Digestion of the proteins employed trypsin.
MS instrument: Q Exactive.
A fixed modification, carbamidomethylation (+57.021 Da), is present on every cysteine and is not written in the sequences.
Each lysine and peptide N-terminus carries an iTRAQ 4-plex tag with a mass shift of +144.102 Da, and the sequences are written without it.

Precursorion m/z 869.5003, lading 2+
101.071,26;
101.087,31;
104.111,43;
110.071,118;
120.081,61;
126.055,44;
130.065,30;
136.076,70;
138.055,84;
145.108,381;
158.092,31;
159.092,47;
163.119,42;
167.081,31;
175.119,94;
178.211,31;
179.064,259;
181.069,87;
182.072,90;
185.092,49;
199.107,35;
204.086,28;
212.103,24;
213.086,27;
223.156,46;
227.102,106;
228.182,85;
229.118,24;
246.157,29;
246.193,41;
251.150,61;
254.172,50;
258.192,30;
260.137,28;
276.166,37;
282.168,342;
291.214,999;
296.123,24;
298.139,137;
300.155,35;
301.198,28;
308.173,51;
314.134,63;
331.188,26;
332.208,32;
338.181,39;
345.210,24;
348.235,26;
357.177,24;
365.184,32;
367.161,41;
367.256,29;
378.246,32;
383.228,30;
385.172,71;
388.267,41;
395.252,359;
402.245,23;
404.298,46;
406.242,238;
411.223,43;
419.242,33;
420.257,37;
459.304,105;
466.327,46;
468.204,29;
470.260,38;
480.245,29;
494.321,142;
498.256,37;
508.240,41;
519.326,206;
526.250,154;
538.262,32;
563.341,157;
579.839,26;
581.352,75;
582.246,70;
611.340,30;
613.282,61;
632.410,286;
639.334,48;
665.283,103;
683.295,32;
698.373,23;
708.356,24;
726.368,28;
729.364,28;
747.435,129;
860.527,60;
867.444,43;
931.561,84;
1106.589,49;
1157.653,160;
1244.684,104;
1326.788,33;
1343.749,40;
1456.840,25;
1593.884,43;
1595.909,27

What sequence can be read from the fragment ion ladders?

Precursor (2+) at m/z 869.5003: neutral mass 1736.986 Da.

The y series is read from the C-terminus and starts from water plus a proton (19.018):
y1 291.214: +272.196 = K(+144.10)
y2 406.242: +115.028 = D
y3 519.326: +113.084 = L/I
y4 632.410: +113.084 = L/I
y5 747.435: +115.025 = D
y6 860.527: +113.092 = L/I
y7 931.561: +71.034 = A
y9 1157.653: +226.092 = a gap (could be E + P, in either order)
y10 1244.684: +87.031 = S
y11 1343.749: +99.065 = V
y12 1456.840: +113.091 = L/I
End of the y ladder to MH+: 281.15 = H with the terminal +144.10

From the N-terminus, the b series, with one proton (1.007) as its origin:
b1 282.168: +281.161 = H with the terminal +144.10
b2 395.252: +113.084 = L/I
b3 494.321: +99.069 = V
b4 581.352: +87.031 = S
b? 1106.589: +525.237 = an unassigned stretch

That gives HLVS(226.092 Da)ALDLLDK; these steps do not settle the rest. Each L may be isoleucine.

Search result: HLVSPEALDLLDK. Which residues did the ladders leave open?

PE weighs 226.095, for the gap of 226.092.
Total: 1736.992 Da calculated, 1736.986 Da from the precursor.

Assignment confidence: almost certain
What each peak is: 291.214 (y1) | 145.108 (intact tag) | 395.252 (b2) | 282.168 (b1) | 632.410 (y4) | 406.242 (y2) | 519.326 (y3) | 1157.653 (y9) | 563.341 (b4-H2O) | 526.250 (internal PEALD) | 494.321 (b3) | 298.139 (internal PEA) | 747.435 (y5) | 110.071 (imm(H)) | 227.102 (internal PE) | 1244.684 (y10) | 931.561 (y7) | 581.352 (b4) | 385.172 (internal SPEA) | 314.134 (internal SPE) | 860.527 (y6) | 254.172 (a1) | 185.092 (internal SP) | 1106.589 (b9) | 639.334 (internal PEALDL) | 466.327 (a3) | 411.223 (internal PEAL) | 1343.749 (y11) | 300.155 (internal ALD) | 199.107 (internal PE-CO) | 167.081 (internal SP-H2O) | 367.256 (a2) | 1456.840 (y12) | 296.123 (internal SPE-H2O) | 229.118 (internal LD)